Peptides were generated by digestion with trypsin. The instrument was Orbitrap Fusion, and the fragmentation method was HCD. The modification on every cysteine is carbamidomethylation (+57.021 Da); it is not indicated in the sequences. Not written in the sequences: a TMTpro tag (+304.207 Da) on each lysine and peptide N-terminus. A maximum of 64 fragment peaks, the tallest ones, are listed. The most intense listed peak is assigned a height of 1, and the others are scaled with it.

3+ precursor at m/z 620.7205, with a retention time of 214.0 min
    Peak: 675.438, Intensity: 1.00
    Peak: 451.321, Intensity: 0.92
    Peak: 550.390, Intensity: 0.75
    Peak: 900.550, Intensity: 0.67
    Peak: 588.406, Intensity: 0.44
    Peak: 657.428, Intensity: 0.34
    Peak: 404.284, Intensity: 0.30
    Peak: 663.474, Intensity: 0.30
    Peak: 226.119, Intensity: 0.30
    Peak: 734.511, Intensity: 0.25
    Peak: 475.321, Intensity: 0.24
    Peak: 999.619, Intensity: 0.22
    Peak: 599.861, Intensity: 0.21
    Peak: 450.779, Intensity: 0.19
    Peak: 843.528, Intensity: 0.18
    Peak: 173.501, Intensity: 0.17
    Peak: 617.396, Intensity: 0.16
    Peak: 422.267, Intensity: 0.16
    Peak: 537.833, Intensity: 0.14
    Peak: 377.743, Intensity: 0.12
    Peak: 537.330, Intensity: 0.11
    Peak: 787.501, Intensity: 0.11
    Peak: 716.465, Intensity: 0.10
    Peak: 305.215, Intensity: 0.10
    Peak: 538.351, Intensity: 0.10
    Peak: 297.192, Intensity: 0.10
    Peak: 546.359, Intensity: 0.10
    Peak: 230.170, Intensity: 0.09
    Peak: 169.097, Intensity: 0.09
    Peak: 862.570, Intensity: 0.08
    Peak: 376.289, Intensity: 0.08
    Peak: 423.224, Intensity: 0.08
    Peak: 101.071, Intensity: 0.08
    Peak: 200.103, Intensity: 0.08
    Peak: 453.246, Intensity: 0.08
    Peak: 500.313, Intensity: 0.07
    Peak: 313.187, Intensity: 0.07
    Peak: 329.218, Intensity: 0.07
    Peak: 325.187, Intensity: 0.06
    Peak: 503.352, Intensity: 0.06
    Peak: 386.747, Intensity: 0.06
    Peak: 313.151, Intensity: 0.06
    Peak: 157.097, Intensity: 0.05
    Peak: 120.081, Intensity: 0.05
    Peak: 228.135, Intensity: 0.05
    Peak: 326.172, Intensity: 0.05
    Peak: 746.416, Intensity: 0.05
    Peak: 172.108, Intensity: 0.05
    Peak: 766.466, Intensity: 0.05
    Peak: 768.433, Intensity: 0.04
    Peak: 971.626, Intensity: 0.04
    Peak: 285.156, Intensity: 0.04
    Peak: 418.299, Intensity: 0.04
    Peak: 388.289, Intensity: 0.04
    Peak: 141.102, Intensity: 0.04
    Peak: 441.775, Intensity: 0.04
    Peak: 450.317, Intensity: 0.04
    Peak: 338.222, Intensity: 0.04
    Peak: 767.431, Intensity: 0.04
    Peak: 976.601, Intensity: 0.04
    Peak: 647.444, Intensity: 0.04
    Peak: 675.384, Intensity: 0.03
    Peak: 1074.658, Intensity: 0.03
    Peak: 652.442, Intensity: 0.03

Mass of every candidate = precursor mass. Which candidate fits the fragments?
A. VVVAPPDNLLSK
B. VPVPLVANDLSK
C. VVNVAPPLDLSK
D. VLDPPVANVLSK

C; VVNVAPPLDLSK. For the b and y ions, the match counts are 4 for A, 4 for B, 10 for C and 3 for D.

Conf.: 99%
Marked peaks:
m/z 451.321: y1
m/z 404.284: b1
m/z 617.396: b3
m/z 537.833: y7 2+ iso1
m/z 537.330: y7 2+
m/z 787.501: b5
m/z 716.465: b4
m/z 305.215: intact tag
m/z 538.351: y2
m/z 376.289: a1
m/z 423.224: int. PPLD
m/z 313.187: int. VNV
m/z 503.352: b2
m/z 326.172: int. PLD
m/z 766.466: y4
m/z 285.156: int. NVA
m/z 976.601: y6